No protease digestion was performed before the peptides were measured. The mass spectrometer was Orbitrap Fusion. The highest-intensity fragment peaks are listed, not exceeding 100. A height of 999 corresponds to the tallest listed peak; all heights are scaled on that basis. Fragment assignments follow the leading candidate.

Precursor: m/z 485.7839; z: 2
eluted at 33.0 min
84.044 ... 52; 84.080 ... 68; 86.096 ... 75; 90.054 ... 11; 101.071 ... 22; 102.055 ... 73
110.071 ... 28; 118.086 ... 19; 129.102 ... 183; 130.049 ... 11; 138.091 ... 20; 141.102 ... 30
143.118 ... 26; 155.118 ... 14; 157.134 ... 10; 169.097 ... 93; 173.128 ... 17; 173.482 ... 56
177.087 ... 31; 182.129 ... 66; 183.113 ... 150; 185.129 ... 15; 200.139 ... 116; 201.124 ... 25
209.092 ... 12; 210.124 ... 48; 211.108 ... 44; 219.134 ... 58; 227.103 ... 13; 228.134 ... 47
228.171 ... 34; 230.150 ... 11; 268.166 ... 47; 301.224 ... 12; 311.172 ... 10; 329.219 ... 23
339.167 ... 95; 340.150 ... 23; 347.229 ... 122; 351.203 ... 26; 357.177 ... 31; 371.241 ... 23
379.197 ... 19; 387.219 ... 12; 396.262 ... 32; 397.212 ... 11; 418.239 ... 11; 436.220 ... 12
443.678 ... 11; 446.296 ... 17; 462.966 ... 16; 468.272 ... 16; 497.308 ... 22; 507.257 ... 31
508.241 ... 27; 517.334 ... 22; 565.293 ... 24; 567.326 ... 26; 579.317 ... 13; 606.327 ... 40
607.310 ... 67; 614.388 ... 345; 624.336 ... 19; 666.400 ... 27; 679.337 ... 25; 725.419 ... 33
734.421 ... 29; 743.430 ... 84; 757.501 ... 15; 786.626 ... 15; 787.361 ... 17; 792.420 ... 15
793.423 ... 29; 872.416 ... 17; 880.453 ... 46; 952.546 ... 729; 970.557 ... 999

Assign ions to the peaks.
84.044 imm. E-H2O; 84.080 imm. K-NH3; 101.071 a1; 102.055 imm. E; 118.086 y1; 200.139 a2; 201.124 y2-H2O; 210.124 b2-H2O; 211.108 b2-NH3; 219.134 y2; 228.134 b2; 268.166 PAV internal; 329.219 y3-H2O; 339.167 b3-H2O; 340.150 b3-NH3; 347.229 y3; 357.177 b3; 396.262 PAVK internal; 418.239 b8-H2O^2; 436.220 b4-H2O; 446.296 y4; 497.308 PAVKT internal; 507.257 b5-H2O; 508.241 b5-NH3; 517.334 y5; 606.327 b6-H2O; 607.310 b6-NH3; 614.388 y6; 624.336 b6; 725.419 y7-H2O; 734.421 b7-H2O; 743.430 y7; 970.557 p

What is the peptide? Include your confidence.
QVEPAVKTV
Conf.: 99%